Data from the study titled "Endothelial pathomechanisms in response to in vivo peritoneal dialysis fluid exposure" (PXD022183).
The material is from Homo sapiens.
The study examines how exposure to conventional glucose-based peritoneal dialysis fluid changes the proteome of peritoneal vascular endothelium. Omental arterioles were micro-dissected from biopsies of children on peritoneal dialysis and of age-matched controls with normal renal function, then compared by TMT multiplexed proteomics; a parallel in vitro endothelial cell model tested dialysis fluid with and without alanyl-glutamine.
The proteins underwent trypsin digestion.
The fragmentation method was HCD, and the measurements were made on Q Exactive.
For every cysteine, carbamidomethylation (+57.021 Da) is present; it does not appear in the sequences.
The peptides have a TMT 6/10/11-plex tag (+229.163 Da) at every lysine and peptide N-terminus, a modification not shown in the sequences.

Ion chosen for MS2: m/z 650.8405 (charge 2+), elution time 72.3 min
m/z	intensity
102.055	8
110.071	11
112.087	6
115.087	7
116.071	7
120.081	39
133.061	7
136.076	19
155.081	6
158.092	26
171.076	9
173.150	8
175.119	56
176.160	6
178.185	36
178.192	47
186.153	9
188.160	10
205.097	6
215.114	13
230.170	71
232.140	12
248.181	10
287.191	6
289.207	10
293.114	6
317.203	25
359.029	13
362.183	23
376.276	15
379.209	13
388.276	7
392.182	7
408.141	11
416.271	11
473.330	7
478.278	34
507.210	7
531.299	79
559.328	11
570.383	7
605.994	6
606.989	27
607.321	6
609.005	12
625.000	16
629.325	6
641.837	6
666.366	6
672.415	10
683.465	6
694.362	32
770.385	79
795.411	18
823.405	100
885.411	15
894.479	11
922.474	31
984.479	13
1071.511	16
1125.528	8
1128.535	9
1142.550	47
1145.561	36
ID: SVDYEVFGR
Estimated probability: 99%
Modified residues: only the fixed ones
Precursor error: +0.2 ppm
Cleavages seen: 8 of 8
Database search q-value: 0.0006
Protein's organism: Homo sapiens
Precursor neutral mass: 1299.666 Da
Residues the ladder does not order: none
Matched peaks: 823.405: b5; 770.385: y6; 531.299: b3; 230.170: intact tag; 175.119: y1; 120.081: immonium F; 478.278: y4; 694.362: b4; 922.474: b6; 158.092: y1-NH3; 317.203: b1; 362.183: y3-NH3; 136.076: immonium Y; 795.411: a5; 885.411: y7; 379.209: y3; 215.114: y2-NH3; 984.479: y8; 232.140: y2; 408.141: DYE internal; 416.271: b2; 894.479: a6; 289.207: a1; 102.055: immonium E; 507.210: VDYE internal; 388.276: a2; 392.182: YEV internal; 293.114: YE internal; 205.097: FG internal; 607.321: y5; 112.087: immonium R-NH3; 641.837: parent-H2O^2; 666.366: a4